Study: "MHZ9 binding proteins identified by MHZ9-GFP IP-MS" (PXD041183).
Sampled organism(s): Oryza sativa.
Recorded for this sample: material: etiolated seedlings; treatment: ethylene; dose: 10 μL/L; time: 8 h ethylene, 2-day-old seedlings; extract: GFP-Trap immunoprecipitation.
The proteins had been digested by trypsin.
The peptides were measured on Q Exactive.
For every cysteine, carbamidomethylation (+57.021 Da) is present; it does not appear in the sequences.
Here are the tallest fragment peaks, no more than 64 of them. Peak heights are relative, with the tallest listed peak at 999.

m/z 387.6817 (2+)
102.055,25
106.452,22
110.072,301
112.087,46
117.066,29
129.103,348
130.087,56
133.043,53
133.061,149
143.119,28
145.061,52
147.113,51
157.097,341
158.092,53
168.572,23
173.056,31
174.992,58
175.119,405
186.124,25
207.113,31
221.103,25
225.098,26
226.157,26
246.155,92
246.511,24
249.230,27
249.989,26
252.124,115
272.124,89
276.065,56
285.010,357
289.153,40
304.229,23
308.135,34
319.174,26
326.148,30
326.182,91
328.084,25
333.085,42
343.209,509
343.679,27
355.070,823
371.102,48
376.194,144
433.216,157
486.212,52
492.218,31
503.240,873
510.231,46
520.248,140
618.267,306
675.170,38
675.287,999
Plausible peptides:
#1 VGDCPAR | firm, 99%
Molecular formula: C30H51N11O11S
Theoretical neutral mass: 773.3490 Da
Intensity explained: 61%
Backbone bonds with an ion: 6 of 6
Neutral mass: 773.349 Da
Assigned peaks: 175.119 y_1 | 246.155 y_2 | 343.209 y_3 | 503.240 y_4 | 252.124 y_4++ | 618.267 y_5 | 675.287 y_6 | 157.097 b_2 | 272.124 b_3 | 158.092 y_1-NH3 | 326.182 y_3-NH3 | 486.212 y_4-NH3 | 129.103 a_2 | 145.061 internal-GD-CO | 173.056 internal-GD | 276.065 internal-DC | 333.085 internal-GDC | 112.087 immonium R-NH3 | 133.043 immonium C(cam)